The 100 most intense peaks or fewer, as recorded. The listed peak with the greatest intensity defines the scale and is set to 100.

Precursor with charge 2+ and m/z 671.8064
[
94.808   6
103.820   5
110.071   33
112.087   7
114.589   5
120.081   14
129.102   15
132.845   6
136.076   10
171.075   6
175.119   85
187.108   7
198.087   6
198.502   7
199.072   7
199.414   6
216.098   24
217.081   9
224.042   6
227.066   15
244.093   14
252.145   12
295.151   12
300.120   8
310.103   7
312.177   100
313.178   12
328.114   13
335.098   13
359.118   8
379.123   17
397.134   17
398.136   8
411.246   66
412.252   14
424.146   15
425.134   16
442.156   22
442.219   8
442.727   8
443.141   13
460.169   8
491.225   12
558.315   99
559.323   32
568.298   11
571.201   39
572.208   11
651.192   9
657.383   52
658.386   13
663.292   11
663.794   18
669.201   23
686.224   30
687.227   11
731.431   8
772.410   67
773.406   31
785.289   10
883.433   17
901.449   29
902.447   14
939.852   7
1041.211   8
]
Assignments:
- y1 +R, 175.119
- y2 +H, 312.177
- y3 +V, 411.246
- y4 +F, 558.315
- y5 +V, 657.383
- y6 +D, 772.410
- y7 +E, 901.449
- b2 +[Gln->pyro-Glu]-QD, 227.066
- b3 +T, 328.114
- b4 +N, 442.156
- b5 +E, 571.201
- b6 +D, 686.224
- b7 +V, 785.289
- y2-NH3, 295.151
- y7-H2O, 883.433
- b3-H2O, 310.103
- b4-H2O, 424.146
- b4-NH3, 425.134
- b6-NH3, 669.201
- a2, 199.072
- a3, 300.120
- prec-NH3 2+, 663.292
- internal TN-H2O, 198.087
- internal TN, 216.098
- internal DT, 217.081
- internal NE, 244.093
- internal NED, 359.118
- internal DTNE, 460.169
- imm. H, 110.071
- imm. R-NH3, 112.087
- imm. F, 120.081
- y2 isotope, 313.178
- y3 isotope, 412.252
- y4 isotope, 559.323
- b5 isotope, 572.208
- y5 isotope, 658.386
- b6 isotope, 687.227
- y6 isotope, 773.406
- y7 isotope, 902.447
Peptide: [Gln->pyro-Glu]-QDTNEDVFVHR (99%)
PTMs: cyclisation to pyroglutamate on the N-terminus; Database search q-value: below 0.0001; Protein: Uncharacterized protein LOC103519345 (LOC103519345, A0A1S3DIU9); Protein positions: 52-62; Protein's organism: Diaphorina citri; Precursor neutral mass: 1341.598 Da; Order not shown by the fragments: Q1-D2

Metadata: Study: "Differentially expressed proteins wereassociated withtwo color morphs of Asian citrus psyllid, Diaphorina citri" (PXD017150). organism=Diaphorina citri. Digestion protease: trypsin. What were the spectra measured on? Q Exactive.